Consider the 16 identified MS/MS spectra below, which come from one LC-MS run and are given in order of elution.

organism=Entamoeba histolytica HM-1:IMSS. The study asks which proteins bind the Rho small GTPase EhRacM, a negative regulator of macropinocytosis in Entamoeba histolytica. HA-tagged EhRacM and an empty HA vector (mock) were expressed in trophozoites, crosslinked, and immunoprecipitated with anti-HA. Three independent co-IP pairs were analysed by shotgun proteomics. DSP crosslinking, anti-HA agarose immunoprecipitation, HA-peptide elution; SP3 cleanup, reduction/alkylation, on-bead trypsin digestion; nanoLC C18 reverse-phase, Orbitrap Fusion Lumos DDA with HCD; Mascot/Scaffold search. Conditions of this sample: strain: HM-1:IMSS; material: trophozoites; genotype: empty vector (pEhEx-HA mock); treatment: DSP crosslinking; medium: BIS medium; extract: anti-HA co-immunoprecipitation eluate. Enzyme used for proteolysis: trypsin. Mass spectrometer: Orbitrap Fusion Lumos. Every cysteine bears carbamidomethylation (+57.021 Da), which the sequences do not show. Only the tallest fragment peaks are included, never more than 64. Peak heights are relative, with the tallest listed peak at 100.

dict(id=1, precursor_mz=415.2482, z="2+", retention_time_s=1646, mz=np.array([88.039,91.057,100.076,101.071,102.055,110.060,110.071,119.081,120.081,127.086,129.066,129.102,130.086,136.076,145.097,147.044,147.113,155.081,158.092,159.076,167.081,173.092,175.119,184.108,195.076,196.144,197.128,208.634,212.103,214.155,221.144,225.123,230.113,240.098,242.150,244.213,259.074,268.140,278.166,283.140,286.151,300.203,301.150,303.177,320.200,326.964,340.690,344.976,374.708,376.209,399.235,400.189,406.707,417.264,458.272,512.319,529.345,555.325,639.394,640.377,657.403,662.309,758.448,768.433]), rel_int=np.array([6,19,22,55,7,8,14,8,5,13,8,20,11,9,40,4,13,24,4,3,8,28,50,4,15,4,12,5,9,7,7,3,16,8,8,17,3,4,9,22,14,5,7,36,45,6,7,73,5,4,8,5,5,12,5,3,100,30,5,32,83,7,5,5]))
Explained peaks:
| m/z | ion |
|---|---|
| 175.119 | y1 |
| 303.177 | y2 |
| 529.345 | y4 |
| 657.403 | y5 |
| 758.448 | y6 |
| 173.092 | b2 |
| 301.150 | b3 |
| 158.092 | y1-17 |
| 286.151 | y2-17 |
| 399.235 | y3-17 |
| 512.319 | y4-17 |
| 640.377 | y5-17 |
| 155.081 | b2-18 |
| 283.140 | b3-18 |
| 145.097 | a2 |
| 212.103 | int. TQ-18 |
| 214.155 | int. QI-28 |
| 230.113 | int. TQ |
| 242.150 | int. QI |
| 101.071 | Q immonium |
Ranking:
  ATQIIQR: 0.99

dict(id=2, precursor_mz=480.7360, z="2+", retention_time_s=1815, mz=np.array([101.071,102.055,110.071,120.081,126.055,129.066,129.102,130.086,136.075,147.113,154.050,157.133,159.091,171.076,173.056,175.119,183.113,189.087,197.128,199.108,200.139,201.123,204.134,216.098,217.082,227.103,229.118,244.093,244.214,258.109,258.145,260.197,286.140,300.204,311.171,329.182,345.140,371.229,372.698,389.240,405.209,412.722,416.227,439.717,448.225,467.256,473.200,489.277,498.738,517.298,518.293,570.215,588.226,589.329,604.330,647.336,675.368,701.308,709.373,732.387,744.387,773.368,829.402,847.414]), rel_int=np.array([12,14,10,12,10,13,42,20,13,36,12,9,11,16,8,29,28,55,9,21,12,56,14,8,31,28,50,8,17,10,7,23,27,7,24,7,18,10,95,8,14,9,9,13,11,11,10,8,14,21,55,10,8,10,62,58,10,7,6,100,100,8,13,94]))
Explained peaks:
| m/z | ion |
|---|---|
| 175.119 | y1 |
| 405.209 | y3 |
| 518.293 | y4 |
| 647.336 | y5 |
| 744.387 | y6 |
| 372.698 | y6^2 |
| 217.082 | b2 |
| 189.087 | a2 |
| 286.140 | a3 |
| 102.055 | E immonium |
Ranking:
  SEPELTER: 0.99
Looks chimeric with: LDGASGAEIK, 2+, precursor 480.75. Ions: y1 147.113, b2 229.118, y2 260.197, y3 389.240, y5 517.298, y6 604.330, y7 675.368, b8 701.308, y8 732.387, y9 847.414

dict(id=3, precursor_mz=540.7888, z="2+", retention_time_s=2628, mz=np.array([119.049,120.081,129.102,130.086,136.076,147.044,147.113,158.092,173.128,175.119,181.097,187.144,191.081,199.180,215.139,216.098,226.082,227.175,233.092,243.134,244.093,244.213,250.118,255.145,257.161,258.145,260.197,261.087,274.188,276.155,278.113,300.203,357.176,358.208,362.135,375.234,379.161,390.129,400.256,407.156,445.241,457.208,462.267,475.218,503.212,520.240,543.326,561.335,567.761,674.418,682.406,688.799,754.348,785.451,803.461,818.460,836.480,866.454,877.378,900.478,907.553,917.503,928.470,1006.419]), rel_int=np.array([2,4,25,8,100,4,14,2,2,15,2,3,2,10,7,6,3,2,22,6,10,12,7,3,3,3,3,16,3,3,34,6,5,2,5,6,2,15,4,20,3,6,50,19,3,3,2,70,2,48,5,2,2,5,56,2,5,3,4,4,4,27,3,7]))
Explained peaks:
| m/z | ion |
|---|---|
| 175.119 | y1 |
| 274.188 | y2 |
| 375.234 | y3 |
| 462.267 | y4 |
| 561.335 | y5 |
| 674.418 | y6 |
| 803.461 | y7 |
| 917.503 | y8 |
| 278.113 | b2 |
| 407.156 | b3 |
| 520.240 | b4 |
| 158.092 | y1-17 |
| 257.161 | y2-17 |
| 358.208 | y3-17 |
| 445.241 | y4-17 |
| 543.326 | y5-18 |
| 785.451 | y7-18 |
| 900.478 | y8-17 |
| 261.087 | b2-17 |
| 390.129 | b3-17 |
| 503.212 | b4-17 |
| 250.118 | a2 |
| 379.161 | a3 |
| 215.139 | int. EL-28 |
| 216.098 | int. NE-28 |
| 226.082 | int. NE-18 |
| 243.134 | int. EL |
| 244.093 | int. NE |
| 357.176 | int. NEL |
| 136.076 | Y immonium |
Ranking:
  YNELVSTVR: 0.99

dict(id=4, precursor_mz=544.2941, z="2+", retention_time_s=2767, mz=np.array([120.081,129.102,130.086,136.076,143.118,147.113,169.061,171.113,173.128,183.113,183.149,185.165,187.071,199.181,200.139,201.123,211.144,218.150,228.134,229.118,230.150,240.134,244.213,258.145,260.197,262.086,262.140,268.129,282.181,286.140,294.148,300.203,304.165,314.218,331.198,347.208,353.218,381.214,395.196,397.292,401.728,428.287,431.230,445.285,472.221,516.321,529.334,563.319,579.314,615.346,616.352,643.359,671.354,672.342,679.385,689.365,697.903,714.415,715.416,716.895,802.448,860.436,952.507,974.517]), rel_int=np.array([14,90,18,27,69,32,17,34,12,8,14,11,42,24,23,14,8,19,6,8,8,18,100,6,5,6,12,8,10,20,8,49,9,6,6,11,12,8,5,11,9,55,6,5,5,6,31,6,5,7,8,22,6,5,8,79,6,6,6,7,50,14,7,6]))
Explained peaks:
| m/z | ion |
|---|---|
| 147.113 | y1 |
| 218.150 | y2 |
| 428.287 | y4 |
| 529.334 | y5 |
| 689.365 | y6 |
| 802.448 | y7 |
| 401.728 | y7^2 |
| 187.071 | b2 |
| 286.140 | b3 |
| 129.102 | y1-18 |
| 130.086 | y1-17 |
| 200.139 | y2-18 |
| 201.123 | y2-17 |
| 671.354 | y6-18 |
| 672.342 | y6-17 |
| 169.061 | b2-18 |
| 268.129 | b3-18 |
| 381.214 | b4-18 |
| 258.145 | a3 |
| 282.181 | int. PIA |
| 472.221 | int. ICTP |
Ranking:
  EGVICTPIAK: 0.99

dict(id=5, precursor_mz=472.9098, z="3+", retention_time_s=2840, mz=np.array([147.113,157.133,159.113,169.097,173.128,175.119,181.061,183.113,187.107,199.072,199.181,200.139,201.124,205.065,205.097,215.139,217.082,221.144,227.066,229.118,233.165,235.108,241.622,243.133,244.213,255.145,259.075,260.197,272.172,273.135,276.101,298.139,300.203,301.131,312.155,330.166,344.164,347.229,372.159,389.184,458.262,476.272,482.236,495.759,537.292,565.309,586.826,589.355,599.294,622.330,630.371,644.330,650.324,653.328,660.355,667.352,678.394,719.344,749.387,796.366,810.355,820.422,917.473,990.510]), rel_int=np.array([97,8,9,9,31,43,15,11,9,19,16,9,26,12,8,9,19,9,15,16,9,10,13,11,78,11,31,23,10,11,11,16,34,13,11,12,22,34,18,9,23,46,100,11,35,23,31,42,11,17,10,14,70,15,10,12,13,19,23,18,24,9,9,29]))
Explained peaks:
| m/z | ion |
|---|---|
| 147.113 | y1 |
| 260.197 | y2 |
| 347.229 | y3 |
| 476.272 | y4 |
| 589.355 | y5 |
| 749.387 | y6 |
| 820.422 | y7 |
| 917.473 | y8 |
| 537.292 | y9^2 |
| 586.826 | y10^2 |
| 458.262 | y4-18 |
| 227.066 | b2-18 |
| 482.236 | b4-18 |
| 241.622 | b4-18^2 |
| 650.324 | b6-18 |
| 810.355 | b7-18 |
| 217.082 | a2 |
| 169.097 | int. PA |
| 173.128 | int. SL-28 |
| 183.113 | int. SL-18 |
| 201.124 | int. SL |
| 215.139 | int. LE-28 |
| 243.133 | int. LE |
| 312.155 | int. LES-18 |
| 330.166 | int. LES |
Ranking:
  EDVRPACLESLK: 0.99

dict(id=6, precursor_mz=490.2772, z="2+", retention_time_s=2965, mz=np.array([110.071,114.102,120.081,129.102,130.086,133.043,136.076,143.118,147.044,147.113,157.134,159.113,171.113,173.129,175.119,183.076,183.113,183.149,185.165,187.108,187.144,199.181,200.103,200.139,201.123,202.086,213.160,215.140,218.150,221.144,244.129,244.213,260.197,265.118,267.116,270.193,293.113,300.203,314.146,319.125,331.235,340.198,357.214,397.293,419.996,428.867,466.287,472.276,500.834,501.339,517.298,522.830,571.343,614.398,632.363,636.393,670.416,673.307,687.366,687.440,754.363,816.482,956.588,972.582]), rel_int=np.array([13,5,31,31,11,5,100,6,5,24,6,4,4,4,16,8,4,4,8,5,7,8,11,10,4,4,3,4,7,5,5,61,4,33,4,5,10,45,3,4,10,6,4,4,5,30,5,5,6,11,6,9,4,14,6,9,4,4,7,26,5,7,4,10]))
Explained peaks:
| m/z | ion |
|---|---|
| 147.113 | y1 |
| 218.150 | y2 |
| 331.235 | y3 |
| 501.339 | y5 |
| 687.440 | y7 |
| 816.482 | y8 |
| 293.113 | b2 |
| 129.102 | y1-18 |
| 130.086 | y1-17 |
| 200.139 | y2-18 |
| 201.123 | y2-17 |
| 670.416 | y7-17 |
| 265.118 | a2 |
| 244.129 | int. SVG |
| 357.214 | int. SVGI |
| 136.076 | Y immonium |
Ranking:
  YESVGILAK: 0.99

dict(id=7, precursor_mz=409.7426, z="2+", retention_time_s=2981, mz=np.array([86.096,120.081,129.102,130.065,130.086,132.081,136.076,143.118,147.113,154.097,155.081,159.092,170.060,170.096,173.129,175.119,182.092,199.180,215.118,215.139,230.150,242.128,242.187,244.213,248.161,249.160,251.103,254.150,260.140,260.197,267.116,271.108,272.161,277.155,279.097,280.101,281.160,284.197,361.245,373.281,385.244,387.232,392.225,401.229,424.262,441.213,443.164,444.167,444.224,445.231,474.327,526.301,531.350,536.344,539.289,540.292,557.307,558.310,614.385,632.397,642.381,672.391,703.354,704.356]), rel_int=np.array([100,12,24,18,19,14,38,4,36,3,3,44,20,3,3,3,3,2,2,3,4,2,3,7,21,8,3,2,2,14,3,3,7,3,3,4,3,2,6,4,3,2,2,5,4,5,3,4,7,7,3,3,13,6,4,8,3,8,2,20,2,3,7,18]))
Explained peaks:
| m/z | ion |
|---|---|
| 147.113 | y1 |
| 248.161 | y2 |
| 361.245 | y3 |
| 474.327 | y4 |
| 531.350 | y5 |
| 632.397 | y6 |
| 129.102 | y1-18 |
| 130.086 | y1-17 |
| 230.150 | y2-18 |
| 614.385 | y6-18 |
| 260.140 | a2 |
| 401.229 | parent-17^2 |
| 215.139 | int. IT |
| 254.150 | int. TGL-18 |
| 272.161 | int. TGL |
| 284.197 | int. GLI |
| 385.244 | int. TGLI |
| 86.096 | L/I immonium |
| 159.092 | W immonium |
Ranking:
  WTGLITK: 0.99

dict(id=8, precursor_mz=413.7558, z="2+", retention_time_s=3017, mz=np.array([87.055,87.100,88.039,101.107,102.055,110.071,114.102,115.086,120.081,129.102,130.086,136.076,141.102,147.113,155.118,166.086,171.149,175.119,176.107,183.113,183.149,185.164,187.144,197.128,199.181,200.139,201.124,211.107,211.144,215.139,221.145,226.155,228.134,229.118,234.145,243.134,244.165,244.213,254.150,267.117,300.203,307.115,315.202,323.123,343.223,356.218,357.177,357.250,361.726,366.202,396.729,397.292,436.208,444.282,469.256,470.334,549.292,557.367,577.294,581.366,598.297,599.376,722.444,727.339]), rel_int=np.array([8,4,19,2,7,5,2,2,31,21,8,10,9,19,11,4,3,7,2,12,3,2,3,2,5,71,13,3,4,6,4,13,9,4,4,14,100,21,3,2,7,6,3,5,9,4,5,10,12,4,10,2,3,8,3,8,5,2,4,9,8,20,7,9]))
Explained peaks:
| m/z | ion |
|---|---|
| 147.113 | y1 |
| 244.165 | y2 |
| 357.250 | y3 |
| 470.334 | y4 |
| 599.376 | y5 |
| 228.134 | b2 |
| 357.177 | b3 |
| 129.102 | y1-18 |
| 130.086 | y1-17 |
| 226.155 | y2-18 |
| 581.366 | y5-18 |
| 211.107 | b2-17 |
| 87.055 | a1 |
| 200.139 | a2 |
| 183.149 | int. IP-28 |
| 211.144 | int. IP |
| 215.139 | int. IE-28 |
| 243.134 | int. IE |
| 356.218 | int. IEI |
| 101.107 | K immonium |
| 102.055 | E immonium |
Ranking:
  NIEIIPK: 0.99

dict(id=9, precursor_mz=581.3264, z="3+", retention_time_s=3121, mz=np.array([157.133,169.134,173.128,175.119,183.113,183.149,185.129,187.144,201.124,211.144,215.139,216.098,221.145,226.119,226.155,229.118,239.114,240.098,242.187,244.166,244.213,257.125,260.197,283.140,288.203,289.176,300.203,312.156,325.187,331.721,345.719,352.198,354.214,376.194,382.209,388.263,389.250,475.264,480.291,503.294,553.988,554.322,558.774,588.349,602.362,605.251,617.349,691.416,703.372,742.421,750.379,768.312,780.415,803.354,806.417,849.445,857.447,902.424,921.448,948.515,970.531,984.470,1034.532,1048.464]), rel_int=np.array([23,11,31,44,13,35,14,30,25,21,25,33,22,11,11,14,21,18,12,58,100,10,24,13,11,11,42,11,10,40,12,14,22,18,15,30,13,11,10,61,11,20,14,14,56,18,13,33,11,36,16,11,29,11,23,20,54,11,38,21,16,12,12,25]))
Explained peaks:
| m/z | ion |
|---|---|
| 175.119 | y1 |
| 288.203 | y2 |
| 389.250 | y3 |
| 503.294 | y4 |
| 602.362 | y5 |
| 806.417 | y7 |
| 921.448 | y8 |
| 1034.532 | y9 |
| 257.125 | b2 |
| 742.421 | y7-64 |
| 857.447 | y8-64 |
| 970.531 | y9-64 |
| 239.114 | b2-18 |
| 240.098 | b2-17 |
| 352.198 | b3-18 |
| 480.291 | b4-18 |
| 289.176 | b5-18^2 |
| 691.416 | b6-17 |
| 345.719 | b6-18^2 |
Ranking:
  QQIKPIIDGM(ox)VNTIR: 0.99

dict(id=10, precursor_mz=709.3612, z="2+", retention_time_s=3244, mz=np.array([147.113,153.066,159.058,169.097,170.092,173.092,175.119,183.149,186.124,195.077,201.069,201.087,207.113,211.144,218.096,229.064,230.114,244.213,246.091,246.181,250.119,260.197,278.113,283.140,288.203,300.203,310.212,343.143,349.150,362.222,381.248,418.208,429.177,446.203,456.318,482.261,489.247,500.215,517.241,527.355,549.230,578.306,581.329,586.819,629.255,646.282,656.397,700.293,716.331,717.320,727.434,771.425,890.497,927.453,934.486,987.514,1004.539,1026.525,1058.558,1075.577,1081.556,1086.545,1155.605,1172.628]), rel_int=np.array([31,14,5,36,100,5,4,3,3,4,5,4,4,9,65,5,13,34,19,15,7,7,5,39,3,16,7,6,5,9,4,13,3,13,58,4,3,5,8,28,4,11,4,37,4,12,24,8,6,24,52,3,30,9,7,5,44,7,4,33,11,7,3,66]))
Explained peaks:
| m/z | ion |
|---|---|
| 147.113 | y1 |
| 246.181 | y2 |
| 456.318 | y4 |
| 527.355 | y5 |
| 656.397 | y6 |
| 727.434 | y7 |
| 890.497 | y8 |
| 1004.539 | y9 |
| 1075.577 | y10 |
| 1172.628 | y11 |
| 586.819 | y11^2 |
| 246.091 | b2 |
| 343.143 | b3 |
| 987.514 | y9-17 |
| 1058.558 | y10-17 |
| 1155.605 | y11-17 |
| 578.306 | y11-17^2 |
| 229.064 | b2-17 |
| 218.096 | a2 |
| 169.097 | int. PA |
| 173.092 | int. AE-28 |
| 183.149 | int. PL-28 |
| 201.087 | int. AE |
| 211.144 | int. PL |
| 250.119 | int. NY-28 |
| 278.113 | int. NY |
| 283.140 | int. PAN |
| 310.212 | int. PLV |
| 349.150 | int. ANY |
| 381.248 | int. APLV |
| 446.203 | int. PANY |
| 517.241 | int. PANYA |
| 646.282 | int. PANYAE |
Ranking:
  NMPANYAEAPLVK: 0.99

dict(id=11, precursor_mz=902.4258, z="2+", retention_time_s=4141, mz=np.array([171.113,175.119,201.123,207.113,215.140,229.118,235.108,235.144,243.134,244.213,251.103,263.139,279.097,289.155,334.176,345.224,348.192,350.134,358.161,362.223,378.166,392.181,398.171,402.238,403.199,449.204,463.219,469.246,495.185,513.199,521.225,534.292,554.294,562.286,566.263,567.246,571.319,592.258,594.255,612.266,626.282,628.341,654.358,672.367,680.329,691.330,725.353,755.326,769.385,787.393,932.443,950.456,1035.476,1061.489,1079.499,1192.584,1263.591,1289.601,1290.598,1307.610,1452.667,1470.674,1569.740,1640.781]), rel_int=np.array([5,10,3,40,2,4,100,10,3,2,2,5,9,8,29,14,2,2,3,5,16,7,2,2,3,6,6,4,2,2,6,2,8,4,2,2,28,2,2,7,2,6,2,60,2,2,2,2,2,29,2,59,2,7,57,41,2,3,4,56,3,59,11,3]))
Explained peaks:
| m/z | ion |
|---|---|
| 175.119 | y1 |
| 345.224 | y3 |
| 571.319 | y5 |
| 672.367 | y6 |
| 787.393 | y7 |
| 950.456 | y8 |
| 1079.499 | y9 |
| 1192.584 | y10 |
| 1307.610 | y11 |
| 1470.674 | y12 |
| 1569.740 | y13 |
| 1640.781 | y14 |
| 235.108 | b2 |
| 334.176 | b3 |
| 612.266 | b5 |
| 725.353 | b6 |
| 554.294 | y5-17 |
| 654.358 | y6-18 |
| 769.385 | y7-18 |
| 932.443 | y8-18 |
| 1061.489 | y9-18 |
| 1289.601 | y11-18 |
| 1452.667 | y12-18 |
| 594.255 | b5-18 |
| 207.113 | a2 |
| 171.113 | int. AV |
| 201.123 | int. DL-28 |
| 215.140 | int. LE-28 |
| 229.118 | int. DL |
| 235.144 | int. VY-28 |
| 243.134 | int. LE |
| 251.103 | int. YD-28 |
| 263.139 | int. VY |
| 279.097 | int. YD |
| 358.161 | int. DLE |
| 378.166 | int. VYD |
| 392.181 | int. YDL |
| 449.204 | int. AVYD |
| 521.225 | int. YDLE |
| 1290.598 | y11-18 13C |
Ranking:
  YAVYDLEYDTPEGLR: 0.99

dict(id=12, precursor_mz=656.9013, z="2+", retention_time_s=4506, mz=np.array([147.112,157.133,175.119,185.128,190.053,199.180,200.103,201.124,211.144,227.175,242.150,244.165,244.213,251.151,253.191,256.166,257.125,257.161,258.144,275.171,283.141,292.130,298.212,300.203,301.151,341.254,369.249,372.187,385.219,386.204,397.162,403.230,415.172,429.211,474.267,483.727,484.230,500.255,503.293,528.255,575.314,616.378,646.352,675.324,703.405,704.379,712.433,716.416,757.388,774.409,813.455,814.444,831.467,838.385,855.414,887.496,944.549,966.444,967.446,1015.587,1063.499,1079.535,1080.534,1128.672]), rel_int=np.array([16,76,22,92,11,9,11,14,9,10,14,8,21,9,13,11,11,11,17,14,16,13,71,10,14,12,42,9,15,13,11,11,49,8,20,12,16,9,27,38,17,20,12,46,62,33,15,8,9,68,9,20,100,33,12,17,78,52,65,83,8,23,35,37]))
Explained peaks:
| m/z | ion |
|---|---|
| 175.119 | y1 |
| 503.293 | y4 |
| 616.378 | y5 |
| 703.405 | y6 |
| 831.467 | y7 |
| 944.549 | y8 |
| 1015.587 | y9 |
| 1128.672 | y10 |
| 185.128 | b2 |
| 298.212 | b3 |
| 369.249 | b4 |
| 813.455 | y7-18 |
| 814.444 | y7-17 |
| 157.133 | a2 |
| 341.254 | a4 |
| 199.180 | int. IL-28 |
| 201.124 | int. SL |
| 227.175 | int. IL |
| 242.150 | int. LQ |
Ranking:
  AILALQSLSQLR: 0.99

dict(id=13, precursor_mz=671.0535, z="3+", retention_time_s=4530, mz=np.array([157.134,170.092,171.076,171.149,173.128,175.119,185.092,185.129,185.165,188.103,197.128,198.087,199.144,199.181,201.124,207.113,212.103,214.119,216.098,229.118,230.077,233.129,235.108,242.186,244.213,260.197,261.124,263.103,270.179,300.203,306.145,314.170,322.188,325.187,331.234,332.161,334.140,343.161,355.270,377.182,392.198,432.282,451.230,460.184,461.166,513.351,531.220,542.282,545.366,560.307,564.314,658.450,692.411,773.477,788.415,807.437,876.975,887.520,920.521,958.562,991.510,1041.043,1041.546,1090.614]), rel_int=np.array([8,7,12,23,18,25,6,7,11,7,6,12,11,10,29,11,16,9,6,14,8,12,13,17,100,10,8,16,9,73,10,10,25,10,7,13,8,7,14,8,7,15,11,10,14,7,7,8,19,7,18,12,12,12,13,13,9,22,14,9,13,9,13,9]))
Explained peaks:
| m/z | ion |
|---|---|
| 260.197 | y2 |
| 331.234 | y3 |
| 432.282 | y4 |
| 545.366 | y5 |
| 658.450 | y6 |
| 773.477 | y7 |
| 887.520 | y8 |
| 958.562 | y9 |
| 242.186 | b2 |
| 355.270 | b3 |
| 876.975 | y17-17^2 |
Ranking:
  IKIPNLTDGTANDIITAIK: 0.99

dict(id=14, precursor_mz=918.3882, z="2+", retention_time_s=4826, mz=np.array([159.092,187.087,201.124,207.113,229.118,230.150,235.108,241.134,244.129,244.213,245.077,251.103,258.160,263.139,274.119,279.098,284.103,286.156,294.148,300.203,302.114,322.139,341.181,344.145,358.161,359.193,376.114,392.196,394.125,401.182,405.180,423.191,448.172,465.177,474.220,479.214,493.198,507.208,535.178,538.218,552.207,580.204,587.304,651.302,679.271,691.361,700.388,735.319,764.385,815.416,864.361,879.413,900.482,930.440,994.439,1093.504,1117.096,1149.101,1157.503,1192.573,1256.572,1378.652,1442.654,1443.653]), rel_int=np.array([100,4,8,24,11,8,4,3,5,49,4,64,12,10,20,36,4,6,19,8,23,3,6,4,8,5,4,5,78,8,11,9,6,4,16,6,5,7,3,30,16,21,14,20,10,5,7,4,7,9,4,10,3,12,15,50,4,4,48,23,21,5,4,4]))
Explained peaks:
| m/z | ion |
|---|---|
| 294.148 | y2 |
| 423.191 | y3 |
| 538.218 | y4 |
| 651.302 | y5 |
| 764.385 | y6 |
| 879.413 | y7 |
| 994.439 | y8 |
| 1157.503 | y9 |
| 1256.572 | y10 |
| 1442.654 | y11 |
| 279.098 | b2 |
| 394.125 | b3 |
| 580.204 | b4 |
| 679.271 | b5 |
| 230.150 | y2-64 |
| 359.193 | y3-64 |
| 405.180 | y3-18 |
| 474.220 | y4-64 |
| 587.304 | y5-64 |
| 700.388 | y6-64 |
| 815.416 | y7-64 |
| 930.440 | y8-64 |
| 1093.504 | y9-64 |
| 1192.573 | y10-64 |
| 1378.652 | y11-64 |
| 376.114 | b3-18 |
| 251.103 | a2 |
| 552.207 | a4 |
| 201.124 | int. DI-28 |
| 229.118 | int. DI |
| 245.077 | int. DE |
| 258.160 | int. WV-28 |
| 263.139 | int. VY |
| 274.119 | int. DW-28 |
| 286.156 | int. WV |
| 302.114 | int. DW |
| 344.145 | int. DDI |
| 358.161 | int. IDE |
| 401.182 | int. DWV |
| 465.177 | int. YDW |
| 507.208 | int. YDDI |
| 159.092 | W immonium |
| 1443.653 | y11 13C |
Ranking:
  DYDWVYDDIIDEM(ox)K: 0.99

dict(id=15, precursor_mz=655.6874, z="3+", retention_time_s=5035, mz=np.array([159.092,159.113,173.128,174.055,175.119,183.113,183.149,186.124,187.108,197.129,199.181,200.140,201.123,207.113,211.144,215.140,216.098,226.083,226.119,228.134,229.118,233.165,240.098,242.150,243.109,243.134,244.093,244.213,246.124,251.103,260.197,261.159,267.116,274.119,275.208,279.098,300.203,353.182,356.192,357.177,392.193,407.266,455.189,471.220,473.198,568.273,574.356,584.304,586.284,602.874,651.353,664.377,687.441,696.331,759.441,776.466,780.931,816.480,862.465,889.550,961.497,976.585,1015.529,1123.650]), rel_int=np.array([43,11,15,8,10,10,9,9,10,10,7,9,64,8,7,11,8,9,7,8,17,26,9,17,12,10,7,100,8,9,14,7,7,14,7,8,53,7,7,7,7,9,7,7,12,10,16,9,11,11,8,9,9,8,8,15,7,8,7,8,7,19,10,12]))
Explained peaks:
| m/z | ion |
|---|---|
| 260.197 | y2 |
| 407.266 | y3 |
| 776.466 | y6 |
| 889.550 | y7 |
| 976.585 | y8 |
| 1123.650 | y9 |
| 243.109 | b2 |
| 473.198 | b4 |
| 586.284 | b5 |
| 759.441 | y6-17 |
| 226.083 | b2-17 |
| 455.189 | b4-18 |
| 568.273 | b5-18 |
| 696.331 | b6-18 |
Ranking:
  QNTELQQFSIQQLFIK: 0.99

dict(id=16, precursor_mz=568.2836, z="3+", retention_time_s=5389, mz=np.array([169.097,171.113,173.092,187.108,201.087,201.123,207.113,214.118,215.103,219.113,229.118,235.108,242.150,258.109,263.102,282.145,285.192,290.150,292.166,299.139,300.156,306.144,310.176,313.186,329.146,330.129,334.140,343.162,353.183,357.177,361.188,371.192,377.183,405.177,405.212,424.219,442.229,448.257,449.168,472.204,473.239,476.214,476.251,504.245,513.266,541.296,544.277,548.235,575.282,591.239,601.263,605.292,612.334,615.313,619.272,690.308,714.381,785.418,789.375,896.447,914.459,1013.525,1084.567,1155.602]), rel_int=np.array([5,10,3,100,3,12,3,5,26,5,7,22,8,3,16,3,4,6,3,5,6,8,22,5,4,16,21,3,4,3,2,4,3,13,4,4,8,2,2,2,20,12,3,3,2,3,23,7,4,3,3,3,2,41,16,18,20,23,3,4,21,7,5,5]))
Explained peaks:
| m/z | ion |
|---|---|
| 310.176 | y2 |
| 473.239 | y3 |
| 544.277 | y4 |
| 615.313 | y5 |
| 714.381 | y6 |
| 785.418 | y7 |
| 914.459 | y8 |
| 1013.525 | y9 |
| 1084.567 | y10 |
| 1155.602 | y11 |
| 215.103 | b2 |
| 330.129 | b3 |
| 548.235 | b5 |
| 619.272 | b6 |
| 690.308 | b7 |
| 789.375 | b8 |
| 292.166 | y2-18 |
| 896.447 | y8-18 |
| 601.263 | b6-18 |
| 187.108 | a2 |
| 171.113 | int. AV |
| 173.092 | int. EA-28 |
| 201.087 | int. EA |
| 201.123 | int. VE-28 |
| 207.113 | int. AY-28 |
| 214.118 | int. AAA |
| 219.113 | int. FA |
| 229.118 | int. VE |
| 235.108 | int. AY |
| 242.150 | int. AAV |
| 263.102 | int. DF |
| 282.145 | int. AVE-18 |
| 290.150 | int. FAA |
| 300.156 | int. AVE |
| 306.144 | int. AAY |
| 313.186 | int. AAAV |
| 334.140 | int. DFA |
| 361.188 | int. FAAA |
| 371.192 | int. AAVE |
| 405.177 | int. DFAA |
| 405.212 | int. VAAY |
Ranking:
  DVDFAAAVEAVAAYYK: 0.99